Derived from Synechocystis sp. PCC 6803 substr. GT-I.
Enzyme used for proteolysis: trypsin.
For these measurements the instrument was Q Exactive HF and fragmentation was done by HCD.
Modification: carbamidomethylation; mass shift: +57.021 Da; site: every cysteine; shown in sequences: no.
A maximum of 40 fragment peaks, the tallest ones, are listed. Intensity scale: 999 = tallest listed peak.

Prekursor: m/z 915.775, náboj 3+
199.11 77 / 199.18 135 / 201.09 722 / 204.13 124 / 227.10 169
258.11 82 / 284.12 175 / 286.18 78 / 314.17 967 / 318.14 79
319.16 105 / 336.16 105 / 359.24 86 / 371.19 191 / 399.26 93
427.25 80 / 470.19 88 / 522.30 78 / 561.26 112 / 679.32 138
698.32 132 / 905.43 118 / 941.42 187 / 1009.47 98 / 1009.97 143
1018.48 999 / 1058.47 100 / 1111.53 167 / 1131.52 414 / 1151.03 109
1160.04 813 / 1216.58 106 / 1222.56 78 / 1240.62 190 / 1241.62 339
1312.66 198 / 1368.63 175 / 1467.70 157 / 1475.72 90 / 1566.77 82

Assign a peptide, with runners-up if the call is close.
AELIGPEPEGADVVEQGLGWHNQN[Deamidated]GK
Estimated confidence: 98%

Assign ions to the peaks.
ion	m/z
internal PE-CO	199.11
b2	201.09
y2	204.13
internal PE	227.10
internal EQ	258.11
internal GPE	284.12
a3	286.18
b3	314.17
y3	319.16
a4	399.26
b4	427.25
internal PEGAD	470.19
y5	561.26
y6	698.32
y17++	905.43
y8	941.42
y19-H2O++	1009.47
y19-NH3++	1009.97
y19++	1018.48
y10	1111.53
y21++	1131.52
y22-H2O++	1151.03
y22++	1160.04
y23++	1216.58
y11-NH3	1222.56
y12	1368.63
y13	1467.70
y14	1566.77